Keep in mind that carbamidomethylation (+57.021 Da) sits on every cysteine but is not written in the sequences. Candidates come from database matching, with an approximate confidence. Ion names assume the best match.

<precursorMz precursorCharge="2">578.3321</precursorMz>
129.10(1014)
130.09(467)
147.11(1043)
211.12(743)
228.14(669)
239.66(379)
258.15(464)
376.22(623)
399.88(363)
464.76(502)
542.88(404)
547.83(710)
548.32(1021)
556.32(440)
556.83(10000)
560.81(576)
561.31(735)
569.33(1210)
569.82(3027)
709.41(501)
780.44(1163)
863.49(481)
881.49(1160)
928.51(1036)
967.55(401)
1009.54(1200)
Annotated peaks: y1 at 147.11 | y3 at 376.22 | y9 at 928.51 | y9++ at 464.76 | b2 at 228.14 | b7 at 709.41 | b8 at 780.44 | b9 at 881.49 | b10 at 1009.54 | y1-H2O at 129.10 | y1-NH3 at 130.09 | y2-NH3 at 258.15 | b2-NH3 at 211.12 | b9-H2O at 863.49 | precursor-H2O++ at 569.33 | precursor-NH3++ at 569.82
Match: ARPAK[Carbamyl]AAATQK (good, 90%)
Modifications: carbamylation on K5
Mass error: -2.0 ppm
Cleavages seen: 5 of 10
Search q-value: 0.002
From protein: Fibrinogen beta chain (FGB, P02675)
Protein positions: 73-83
Observed mass: 1154.650 Da
Order taken from the database: A1-R2, P3-A7

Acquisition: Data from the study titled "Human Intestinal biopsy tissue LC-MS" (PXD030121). The sample was sourced from Homo sapiens. Biopsy ground in liquid nitrogen, TCA/acetone precipitation, urea solubilisation, reduction/alkylation, trypsin digestion; EASY-nLC 1200 nanoflow LC, Orbitrap Exploris 480, label-free. Sample conditions: material: colon biopsy tissue; clinical group: severe ulcerative colitis; treatment: none (no infliximab history). The protein sample was treated with trypsin for digestion. The spectra come from Orbitrap Exploris 480, and fragmentation was by HCD.